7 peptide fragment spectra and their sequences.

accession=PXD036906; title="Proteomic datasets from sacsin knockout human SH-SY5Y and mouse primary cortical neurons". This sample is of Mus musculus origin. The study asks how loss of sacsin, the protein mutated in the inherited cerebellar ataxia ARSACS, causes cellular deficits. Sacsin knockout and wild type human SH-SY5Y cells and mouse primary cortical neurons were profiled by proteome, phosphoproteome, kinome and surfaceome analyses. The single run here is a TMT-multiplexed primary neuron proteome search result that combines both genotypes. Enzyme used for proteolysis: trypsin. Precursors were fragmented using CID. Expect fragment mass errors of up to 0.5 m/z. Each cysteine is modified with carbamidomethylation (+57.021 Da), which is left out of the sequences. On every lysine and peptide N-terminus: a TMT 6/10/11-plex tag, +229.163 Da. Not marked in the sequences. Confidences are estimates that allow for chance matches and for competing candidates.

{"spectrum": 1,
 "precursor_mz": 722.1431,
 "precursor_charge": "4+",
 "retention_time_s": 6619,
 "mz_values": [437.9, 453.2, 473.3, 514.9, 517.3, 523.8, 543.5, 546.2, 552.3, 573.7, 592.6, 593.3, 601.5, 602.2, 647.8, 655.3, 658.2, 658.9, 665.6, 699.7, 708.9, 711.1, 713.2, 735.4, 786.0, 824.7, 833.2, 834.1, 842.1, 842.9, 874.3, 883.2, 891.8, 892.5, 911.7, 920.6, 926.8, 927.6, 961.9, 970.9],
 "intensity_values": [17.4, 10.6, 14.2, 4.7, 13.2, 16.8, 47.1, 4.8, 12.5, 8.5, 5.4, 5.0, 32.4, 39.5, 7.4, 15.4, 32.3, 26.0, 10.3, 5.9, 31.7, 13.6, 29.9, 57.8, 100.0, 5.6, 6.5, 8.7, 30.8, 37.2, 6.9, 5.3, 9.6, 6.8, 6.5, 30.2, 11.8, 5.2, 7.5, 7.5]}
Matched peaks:
  453.2 y5^2
  517.3 y6^2
  655.3 y8^2
  735.4 y9^2
  786.0 y10^2
  842.9 y11^2
  891.8 y12^2
  920.6 y13^2
  970.9 y14^2
  647.8 y14^3
  437.9 b6^2
  523.8 b8^2
  602.2 b10^2
  658.2 b11^2
  708.9 b12^2
  911.7 y13-H2O^2
  473.3 a3 or b7^2
Match: ATVPIYATGVLTCYIQEEDRK (0.99)
PTMs: only the fixed ones
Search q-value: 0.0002
Precursor neutral mass: 2884.543 Da

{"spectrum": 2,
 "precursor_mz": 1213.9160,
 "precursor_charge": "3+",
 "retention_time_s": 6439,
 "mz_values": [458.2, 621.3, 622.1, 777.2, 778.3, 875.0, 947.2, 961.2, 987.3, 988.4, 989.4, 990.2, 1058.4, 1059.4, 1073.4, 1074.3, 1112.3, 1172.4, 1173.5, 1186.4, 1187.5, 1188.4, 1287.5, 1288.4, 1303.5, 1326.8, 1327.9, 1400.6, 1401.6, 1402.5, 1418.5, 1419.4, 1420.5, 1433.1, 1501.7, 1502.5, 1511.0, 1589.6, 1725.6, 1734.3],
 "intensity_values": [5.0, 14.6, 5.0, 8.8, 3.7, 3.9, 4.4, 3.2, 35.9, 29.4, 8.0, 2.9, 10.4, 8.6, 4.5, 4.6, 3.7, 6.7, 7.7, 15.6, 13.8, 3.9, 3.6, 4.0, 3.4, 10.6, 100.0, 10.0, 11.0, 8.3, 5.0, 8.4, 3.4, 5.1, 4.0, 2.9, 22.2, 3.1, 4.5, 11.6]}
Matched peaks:
  621.3 y5
  777.2 y7
  987.3 y9
  1058.4 y10
  1172.4 y11
  1303.5 y12
  1418.5 y13
  875.0 y16^2
  1419.4 y26^2
  458.2 b2
  1073.4 b8
  1186.4 b9
  1287.5 b10
  1400.6 b11
  1326.8 b22^2
  1401.6 y13-NH3
  622.1 y5 13C
  778.3 y7 13C
  1059.4 y10 13C
  1187.5 b9 13C
  1402.5 y13-NH3 13C
Match: DIPCSSALLTIDDNFCGLDMNAPLGVSEMVR (0.90)
PTMs: only the fixed ones
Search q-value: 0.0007
Precursor neutral mass: 3638.726 Da

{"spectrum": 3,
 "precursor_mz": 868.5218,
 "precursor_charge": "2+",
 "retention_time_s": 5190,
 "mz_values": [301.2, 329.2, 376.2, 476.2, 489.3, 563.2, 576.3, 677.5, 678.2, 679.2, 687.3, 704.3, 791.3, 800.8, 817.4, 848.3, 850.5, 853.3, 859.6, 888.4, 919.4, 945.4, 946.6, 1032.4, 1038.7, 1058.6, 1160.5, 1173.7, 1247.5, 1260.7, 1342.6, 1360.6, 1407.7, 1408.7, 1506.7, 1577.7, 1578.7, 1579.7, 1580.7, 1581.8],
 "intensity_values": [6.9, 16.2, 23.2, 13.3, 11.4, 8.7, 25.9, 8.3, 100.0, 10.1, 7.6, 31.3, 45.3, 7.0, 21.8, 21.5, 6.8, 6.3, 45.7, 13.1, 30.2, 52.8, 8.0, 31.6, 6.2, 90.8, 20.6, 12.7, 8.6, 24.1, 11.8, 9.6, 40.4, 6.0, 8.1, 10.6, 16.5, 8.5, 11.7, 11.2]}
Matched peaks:
  376.2 y1
  489.3 y2
  576.3 y3
  704.3 y4
  817.4 y5
  888.4 y6
  945.4 y7
  1058.6 y8
  1173.7 y9
  1260.7 y10
  1407.7 y11
  329.2 b1
  476.2 b2
  563.2 b3
  678.2 b4
  791.3 b5
  848.3 b6
  919.4 b7
  1032.4 b8
  1160.5 b9
  1247.5 b10
  1360.6 b11
  687.3 y4-NH3
  1342.6 b11-H2O
  301.2 a1
  859.6 prec-H2O^2
  679.2 b4 13C
  946.6 y7 13C
  1408.7 y11 13C
Match: VFSDIGAIQSLK (0.99)
PTMs: only the fixed ones
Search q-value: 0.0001
Precursor neutral mass: 1735.029 Da

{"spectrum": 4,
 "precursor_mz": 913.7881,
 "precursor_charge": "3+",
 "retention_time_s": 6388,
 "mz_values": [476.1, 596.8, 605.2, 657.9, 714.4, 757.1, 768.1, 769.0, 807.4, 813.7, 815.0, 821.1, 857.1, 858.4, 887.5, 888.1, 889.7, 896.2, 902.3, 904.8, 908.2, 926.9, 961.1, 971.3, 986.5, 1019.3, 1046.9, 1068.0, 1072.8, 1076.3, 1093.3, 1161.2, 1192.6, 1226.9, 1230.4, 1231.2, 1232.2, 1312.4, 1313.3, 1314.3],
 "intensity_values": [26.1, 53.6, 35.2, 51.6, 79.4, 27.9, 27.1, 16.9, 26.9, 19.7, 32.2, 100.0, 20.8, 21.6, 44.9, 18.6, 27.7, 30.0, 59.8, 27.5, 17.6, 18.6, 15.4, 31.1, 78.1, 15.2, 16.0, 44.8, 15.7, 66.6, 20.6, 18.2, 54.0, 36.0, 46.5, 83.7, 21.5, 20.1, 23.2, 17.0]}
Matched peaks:
  476.1 y4
  605.2 y5
  768.1 y6
  1312.4 y10
  757.1 b5
  858.4 b6
  971.3 b7
  657.9 b10^2
  714.4 b11^2
  986.5 b15^2
  1068.0 b16^2
  1161.2 b18^2
  1226.9 b19^2
  769.0 y6 13C
Match: EGDIITLTNQIDENWYEGMLR (0.99)
PTMs: only the fixed ones
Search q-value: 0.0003
Precursor neutral mass: 2738.342 Da

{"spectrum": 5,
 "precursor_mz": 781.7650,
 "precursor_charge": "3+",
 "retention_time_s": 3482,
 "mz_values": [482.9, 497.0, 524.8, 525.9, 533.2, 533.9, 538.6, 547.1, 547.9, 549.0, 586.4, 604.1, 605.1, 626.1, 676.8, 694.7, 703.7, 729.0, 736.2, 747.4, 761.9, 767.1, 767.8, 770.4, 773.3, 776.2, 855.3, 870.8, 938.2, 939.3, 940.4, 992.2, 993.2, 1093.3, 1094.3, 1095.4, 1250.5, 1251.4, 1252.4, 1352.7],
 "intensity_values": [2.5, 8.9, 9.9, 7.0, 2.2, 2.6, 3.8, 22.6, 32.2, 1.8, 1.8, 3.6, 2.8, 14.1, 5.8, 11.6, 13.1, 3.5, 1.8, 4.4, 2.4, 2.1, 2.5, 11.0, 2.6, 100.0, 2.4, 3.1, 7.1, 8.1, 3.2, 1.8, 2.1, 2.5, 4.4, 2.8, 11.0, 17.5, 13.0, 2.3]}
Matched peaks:
  938.2 y8
  1250.5 y12
  626.1 y12^2
  773.3 y15^2
  604.1 b3
  855.3 b6
  1093.3 b8
  547.1 b8^2
  703.7 b12^2
  770.4 a5
  497.0 y14^3 or b7^2
  694.7 b12-H2O^2 or b12-NH3^2
Match: CLTPPGHTPGSAPIVININR (0.90)
PTMs: only the fixed ones
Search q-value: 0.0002
Precursor neutral mass: 2342.273 Da

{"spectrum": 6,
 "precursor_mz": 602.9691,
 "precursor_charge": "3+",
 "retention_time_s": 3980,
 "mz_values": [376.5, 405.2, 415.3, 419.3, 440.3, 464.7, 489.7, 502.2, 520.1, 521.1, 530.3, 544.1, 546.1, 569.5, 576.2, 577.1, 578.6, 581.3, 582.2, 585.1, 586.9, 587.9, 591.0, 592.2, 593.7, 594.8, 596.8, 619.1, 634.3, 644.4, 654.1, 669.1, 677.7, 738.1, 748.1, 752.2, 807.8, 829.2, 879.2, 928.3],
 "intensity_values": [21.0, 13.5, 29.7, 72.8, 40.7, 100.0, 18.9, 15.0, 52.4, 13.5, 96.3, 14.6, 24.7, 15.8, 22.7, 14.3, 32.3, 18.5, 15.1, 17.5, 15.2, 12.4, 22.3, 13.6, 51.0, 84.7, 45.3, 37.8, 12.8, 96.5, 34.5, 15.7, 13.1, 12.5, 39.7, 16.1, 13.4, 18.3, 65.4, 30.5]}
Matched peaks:
  405.2 y3
  520.1 y4
  619.1 y5
  748.1 y6
  879.2 y7
  440.3 y7^2
  489.7 y8^2
  569.5 y9^2
  669.1 b4
  829.2 b5
  928.3 b6
  464.7 b6^2
  530.3 b7^2
  594.8 b8^2
  644.4 b9^2
  752.2 b11^2
  807.8 b12-H2O^2
  596.8 prec-H2O^3
  521.1 y4 13C
Match: TPLQCVMEVDTER (0.99)
PTMs: only the fixed ones
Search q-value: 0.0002
Precursor neutral mass: 1805.885 Da

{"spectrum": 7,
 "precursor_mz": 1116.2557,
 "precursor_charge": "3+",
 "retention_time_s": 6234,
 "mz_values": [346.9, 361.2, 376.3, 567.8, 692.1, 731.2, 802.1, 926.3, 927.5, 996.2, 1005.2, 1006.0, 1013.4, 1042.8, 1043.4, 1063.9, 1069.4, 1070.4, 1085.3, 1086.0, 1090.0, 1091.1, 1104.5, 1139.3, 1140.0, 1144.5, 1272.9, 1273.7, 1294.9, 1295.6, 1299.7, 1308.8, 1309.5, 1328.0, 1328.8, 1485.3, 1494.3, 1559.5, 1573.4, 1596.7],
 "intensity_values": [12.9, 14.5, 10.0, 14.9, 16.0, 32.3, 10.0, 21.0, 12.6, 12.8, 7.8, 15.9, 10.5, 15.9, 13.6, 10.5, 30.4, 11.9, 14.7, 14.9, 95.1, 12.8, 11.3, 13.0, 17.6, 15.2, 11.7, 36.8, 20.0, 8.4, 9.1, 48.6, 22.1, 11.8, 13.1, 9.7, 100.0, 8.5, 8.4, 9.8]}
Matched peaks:
  376.3 y1
  692.1 y3
  346.9 y3^2
  567.8 y7^2
  1140.0 y19^2
  1272.9 y22^2
  1308.8 y23^2
  996.2 y27^3
  361.2 b1
  731.2 b5
  802.1 b6
  1069.4 b9
  1006.0 b19^2
  1328.0 b25^2
  1299.7 y23-H2O^2
  1070.4 b9 13C
Match: MPGTDAPGIPAALAFGSQVSDTLLDCRK (0.90)
PTMs: only the fixed ones
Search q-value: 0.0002
Precursor neutral mass: 3345.745 Da